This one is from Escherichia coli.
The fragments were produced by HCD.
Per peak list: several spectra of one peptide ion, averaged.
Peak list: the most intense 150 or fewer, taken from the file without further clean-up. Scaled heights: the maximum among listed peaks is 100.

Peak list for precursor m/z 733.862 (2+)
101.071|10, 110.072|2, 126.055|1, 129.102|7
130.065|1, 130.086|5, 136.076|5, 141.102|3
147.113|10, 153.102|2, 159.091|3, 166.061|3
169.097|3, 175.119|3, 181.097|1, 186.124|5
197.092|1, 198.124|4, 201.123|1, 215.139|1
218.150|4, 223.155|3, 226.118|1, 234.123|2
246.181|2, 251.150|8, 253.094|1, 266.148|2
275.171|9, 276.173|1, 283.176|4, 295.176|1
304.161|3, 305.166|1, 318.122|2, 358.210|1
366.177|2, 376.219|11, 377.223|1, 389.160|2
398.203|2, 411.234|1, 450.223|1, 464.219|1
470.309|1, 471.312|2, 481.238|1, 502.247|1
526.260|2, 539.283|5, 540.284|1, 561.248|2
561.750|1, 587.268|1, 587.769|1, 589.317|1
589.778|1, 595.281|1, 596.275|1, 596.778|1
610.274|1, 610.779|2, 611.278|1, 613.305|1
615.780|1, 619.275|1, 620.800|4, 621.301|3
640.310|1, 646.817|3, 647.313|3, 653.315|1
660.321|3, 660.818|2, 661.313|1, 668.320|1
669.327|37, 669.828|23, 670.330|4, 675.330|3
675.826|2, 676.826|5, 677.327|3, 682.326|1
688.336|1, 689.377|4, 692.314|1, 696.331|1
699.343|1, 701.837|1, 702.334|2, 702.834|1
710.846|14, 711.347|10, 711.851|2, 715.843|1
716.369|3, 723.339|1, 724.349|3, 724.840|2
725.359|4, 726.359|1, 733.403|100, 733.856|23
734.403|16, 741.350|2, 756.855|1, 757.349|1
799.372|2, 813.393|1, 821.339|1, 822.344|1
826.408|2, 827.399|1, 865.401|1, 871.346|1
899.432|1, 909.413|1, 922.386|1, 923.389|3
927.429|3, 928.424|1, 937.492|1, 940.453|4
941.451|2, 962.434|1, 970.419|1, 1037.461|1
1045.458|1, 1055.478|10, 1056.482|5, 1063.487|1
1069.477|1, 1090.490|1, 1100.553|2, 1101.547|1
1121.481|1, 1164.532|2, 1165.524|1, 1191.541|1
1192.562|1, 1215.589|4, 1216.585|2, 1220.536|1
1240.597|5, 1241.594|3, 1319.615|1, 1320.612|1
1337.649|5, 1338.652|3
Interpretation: LHDYYK[Carboxymethyl]DEVVK
Conf.: 90%
Lower-ranked matches: none in contention
Formula: C67H99N15O22 | Explained intensity: 14% | Protein match: Large ribosomal subunit protein uL5 (rplE, P62399) | Location: 4-14 | Species: Escherichia coli
Peak identities: imm H (110.072), y1-H2O (129.102), y1-NH3 (130.086), imm Y (136.076), y1 (147.113), a2 (223.155), y2 (246.181), b2 (251.150), b3 (366.177), y5 (589.317), y10-H2O^2+ (668.320), b5 (692.314), precursor-H2O^2+ (724.840), precursor-NH3^2+ (725.359), precursor^2+ (733.856)